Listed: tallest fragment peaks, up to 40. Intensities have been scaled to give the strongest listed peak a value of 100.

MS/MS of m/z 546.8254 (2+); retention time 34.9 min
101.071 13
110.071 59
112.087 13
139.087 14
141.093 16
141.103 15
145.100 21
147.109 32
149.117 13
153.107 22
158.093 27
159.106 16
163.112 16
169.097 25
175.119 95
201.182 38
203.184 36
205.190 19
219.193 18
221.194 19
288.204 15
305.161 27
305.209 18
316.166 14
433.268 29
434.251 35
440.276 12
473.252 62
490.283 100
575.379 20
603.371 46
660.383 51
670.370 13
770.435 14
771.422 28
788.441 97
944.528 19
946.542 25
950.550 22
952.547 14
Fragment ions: 175.119: y1+; 490.283: y4+; 660.383: y6+; 433.268: b1+; 603.371: b3+; 158.093: y1-NH3+; 305.161: y2-NH3+; 473.252: y4-NH3+; 575.379: a3+; 316.166: int(PAF); 101.071: imm. Q; 112.087: imm. R-NH3
Top candidate: (+304.21)-QGLPAFR
Confidence in the match: possible

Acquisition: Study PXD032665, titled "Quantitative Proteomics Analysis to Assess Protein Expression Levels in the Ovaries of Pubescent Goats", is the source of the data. The biological source of the sample is Capra hircus. Enzyme used for proteolysis: trypsin. The instrument in this experiment was Q Exactive HF.